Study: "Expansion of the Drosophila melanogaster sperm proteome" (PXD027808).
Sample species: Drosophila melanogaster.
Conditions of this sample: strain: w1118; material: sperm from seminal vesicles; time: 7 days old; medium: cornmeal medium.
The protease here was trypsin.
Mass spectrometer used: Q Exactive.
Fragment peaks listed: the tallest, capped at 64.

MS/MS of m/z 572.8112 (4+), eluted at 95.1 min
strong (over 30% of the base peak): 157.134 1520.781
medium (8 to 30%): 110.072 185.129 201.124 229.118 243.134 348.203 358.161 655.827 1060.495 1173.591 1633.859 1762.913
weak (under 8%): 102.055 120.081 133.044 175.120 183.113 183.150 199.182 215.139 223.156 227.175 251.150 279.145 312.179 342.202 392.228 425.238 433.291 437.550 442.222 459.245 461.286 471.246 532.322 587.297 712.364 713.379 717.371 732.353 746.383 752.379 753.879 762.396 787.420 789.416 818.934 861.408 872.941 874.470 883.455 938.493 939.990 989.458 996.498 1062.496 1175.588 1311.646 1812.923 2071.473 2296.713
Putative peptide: ALLDLEIPLHIAQEC(+57.02)LFHR
Confidence: 99%
Lower-ranked matches: n/a
Modifications: carbamidomethylation on C15; Theoretical neutral mass: 2287.2147 Da; Mass error: +0.4 ppm; Matched intensity: 90%
Assignments:
  1520.781 y12
  157.134 a2
  201.124 internal LD-CO
  1060.495 y8
  1633.859 y13
  185.129 b2
  229.118 internal LD
  1173.591 y9
  110.072 immonium H
  655.827 y10^2
  243.134 internal LE
  1762.913 y14
  348.203 internal PLH
  358.161 internal DLE
  215.139 internal LE-CO
  175.120 y1
  459.245 y3
  471.246 internal LDLE
  732.353 y5
  461.286 internal IPLH
  342.202 internal LLD
  251.150 internal LH
  223.156 internal LH-CO
  989.458 y7
  120.081 immonium F
  861.408 y6
  872.941 y14-H2O^2
  199.182 internal LL-CO
  102.055 immonium E
  1812.923 b16-NH3
  312.179 y2
  938.493 y15^2
  227.175 internal LL
  712.364 y11^2
  532.322 internal PLHIA
  133.044 immonium C(cam)
  442.222 y3-NH3
  587.297 y9^2
  437.550 y10^3
  752.379 y12-NH3^2